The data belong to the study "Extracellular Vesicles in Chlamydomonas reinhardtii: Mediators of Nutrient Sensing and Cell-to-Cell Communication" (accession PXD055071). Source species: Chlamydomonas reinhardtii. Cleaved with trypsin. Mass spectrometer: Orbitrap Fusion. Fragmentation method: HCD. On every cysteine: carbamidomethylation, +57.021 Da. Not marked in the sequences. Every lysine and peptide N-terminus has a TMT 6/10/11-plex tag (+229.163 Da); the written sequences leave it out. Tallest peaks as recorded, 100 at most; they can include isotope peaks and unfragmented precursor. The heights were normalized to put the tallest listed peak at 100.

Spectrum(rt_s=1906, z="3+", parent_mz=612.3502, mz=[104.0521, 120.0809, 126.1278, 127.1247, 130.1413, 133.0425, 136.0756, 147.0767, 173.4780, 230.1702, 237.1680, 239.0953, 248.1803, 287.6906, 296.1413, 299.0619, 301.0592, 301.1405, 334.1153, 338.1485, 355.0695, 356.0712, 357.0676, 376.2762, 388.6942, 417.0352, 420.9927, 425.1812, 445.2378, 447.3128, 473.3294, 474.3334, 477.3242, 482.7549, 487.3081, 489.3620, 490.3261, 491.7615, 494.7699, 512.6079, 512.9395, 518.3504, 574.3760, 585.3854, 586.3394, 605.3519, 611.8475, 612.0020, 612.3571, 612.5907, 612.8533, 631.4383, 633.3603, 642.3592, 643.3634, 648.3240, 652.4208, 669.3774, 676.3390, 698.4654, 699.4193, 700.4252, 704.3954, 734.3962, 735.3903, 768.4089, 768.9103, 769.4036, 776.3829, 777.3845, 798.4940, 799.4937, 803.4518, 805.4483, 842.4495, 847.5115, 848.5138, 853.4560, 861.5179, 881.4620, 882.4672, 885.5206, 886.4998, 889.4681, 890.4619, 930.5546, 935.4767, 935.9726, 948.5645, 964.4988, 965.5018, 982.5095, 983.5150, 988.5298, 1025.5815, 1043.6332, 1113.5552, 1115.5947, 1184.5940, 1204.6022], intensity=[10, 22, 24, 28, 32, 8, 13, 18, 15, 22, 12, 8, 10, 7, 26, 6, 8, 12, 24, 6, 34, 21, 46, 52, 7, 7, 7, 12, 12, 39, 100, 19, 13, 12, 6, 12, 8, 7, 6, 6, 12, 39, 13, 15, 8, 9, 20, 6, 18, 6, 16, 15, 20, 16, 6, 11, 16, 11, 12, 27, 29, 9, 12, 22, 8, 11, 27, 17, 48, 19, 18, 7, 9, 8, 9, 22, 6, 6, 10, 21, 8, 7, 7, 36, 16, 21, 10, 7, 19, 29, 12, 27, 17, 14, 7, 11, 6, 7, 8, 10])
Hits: {"MGTEQLVSELAAK": "99%"}
Monoisotopic mass: 1834.0276 Da; Precursor error: +0.6 ppm; Share of listed intensity explained: 26%; Cleavages seen: 8 of 12; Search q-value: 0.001; Neutral mass: 1834.029 Da; Order taken from the database: M1-E4, S8-E9
Explained peaks: 104.0521 imm(M), 126.1278 reporter, 127.1247 reporter, 130.1413 reporter, 230.1702 whole tag, 376.2762 y(1), 447.3128 y(2), 518.3504 y(3), 631.4383 y(4), 648.3240 b(4), 776.3829 b(5), 777.3845 b(5) iso1, 847.5115 y(6), 848.5138 y(6) iso1, 889.4681 b(6), 988.5298 b(7), 1204.6022 b(9)